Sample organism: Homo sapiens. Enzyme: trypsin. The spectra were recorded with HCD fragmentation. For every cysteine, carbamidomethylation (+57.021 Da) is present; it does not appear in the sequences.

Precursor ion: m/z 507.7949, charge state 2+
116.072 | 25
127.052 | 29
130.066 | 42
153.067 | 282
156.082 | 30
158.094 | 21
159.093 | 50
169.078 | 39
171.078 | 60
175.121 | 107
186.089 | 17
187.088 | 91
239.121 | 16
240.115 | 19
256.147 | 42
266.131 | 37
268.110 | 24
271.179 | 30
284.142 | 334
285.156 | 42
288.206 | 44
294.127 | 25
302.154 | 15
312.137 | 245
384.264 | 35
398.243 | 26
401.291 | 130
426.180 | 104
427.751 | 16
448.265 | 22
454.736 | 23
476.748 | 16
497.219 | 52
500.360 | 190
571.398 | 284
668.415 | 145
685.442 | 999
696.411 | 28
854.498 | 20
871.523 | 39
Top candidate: (+42.01)-TWNAVLLR (99%)
Chemical formula: C47H75N13O12; Calculated monoisotopic mass: 1013.5658 Da; Mass error: +9.3 ppm; Intensity explained: 69%; Bonds covered: 7 of 7; Neutral mass: 1013.575 Da; Residues the ladder does not order: none
Annotation: 175.121 = y1 | 288.206 = y2 | 401.291 = y3 | 500.360 = y4 | 571.398 = y5 | 685.442 = y6 | 871.523 = y7 | 158.094 = y1-NH3 | 271.179 = y2-NH3 | 384.264 = y3-NH3 | 668.415 = y6-NH3 | 854.498 = y7-NH3 | 427.751 = y7-NH3(2+) | 312.137 = b2-H2O | 426.180 = b3-H2O | 497.219 = b4-H2O | 116.072 = a1 | 302.154 = a2 | 186.089 = int NA | 285.156 = int NAV | 398.243 = int NAVL | 159.093 = imm W